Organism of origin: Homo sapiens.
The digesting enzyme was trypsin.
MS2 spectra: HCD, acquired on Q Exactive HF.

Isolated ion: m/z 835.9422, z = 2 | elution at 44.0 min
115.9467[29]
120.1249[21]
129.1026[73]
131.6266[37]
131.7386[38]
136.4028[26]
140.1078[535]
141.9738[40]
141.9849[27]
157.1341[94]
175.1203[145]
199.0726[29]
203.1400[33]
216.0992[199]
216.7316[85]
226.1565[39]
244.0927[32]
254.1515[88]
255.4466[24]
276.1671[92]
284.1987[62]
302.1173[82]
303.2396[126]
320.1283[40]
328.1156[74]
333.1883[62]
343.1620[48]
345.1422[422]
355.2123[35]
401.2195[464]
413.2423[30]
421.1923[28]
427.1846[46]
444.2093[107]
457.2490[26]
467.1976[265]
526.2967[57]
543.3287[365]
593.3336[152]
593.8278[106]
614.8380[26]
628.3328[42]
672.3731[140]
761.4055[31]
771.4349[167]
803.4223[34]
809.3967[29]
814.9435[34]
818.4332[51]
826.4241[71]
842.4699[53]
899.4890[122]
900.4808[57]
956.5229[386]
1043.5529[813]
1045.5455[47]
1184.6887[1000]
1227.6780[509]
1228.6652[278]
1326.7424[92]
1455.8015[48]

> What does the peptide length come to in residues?
Residue count: 16.

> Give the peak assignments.
y1 175.1203, y2 276.1671, y3 333.1883, y5 543.3287, y6 672.3731, y7 771.4349, y8 842.4699, y9 899.4890, y10 956.5229, y11 1043.5529, y12 1227.6780, y13 1326.7424, y14 1455.8015, b2 216.0992, b3 345.1422, b4 444.2093, b5 628.3328, y5-NH3 526.2967, b2-NH3 199.0726, b3-NH3 328.1156, b4-NH3 427.1846, internal NE 244.0927, internal VK[+56.0262] 284.1987, internal NEV 343.1620, internal EVK[+56.0262] 413.2423

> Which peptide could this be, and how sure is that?
TNEVK[+56.0262]SGGAVEPLGTR
Confidence in the match: 90%
Next best: none

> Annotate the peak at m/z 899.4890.
The ion observed at m/z 899.4890 is y9. It represents the last 9 residues (GAVEPLGTR), charge 1+.

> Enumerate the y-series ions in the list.
y1, y2, y3, y5, y6, y7, y8, y9, y10, y11, y12, y13 and y14.

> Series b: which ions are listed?
b2, b3, b4 and b5.

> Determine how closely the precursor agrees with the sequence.
The deviation from the calculated m/z of 835.9390 is +3.8 ppm.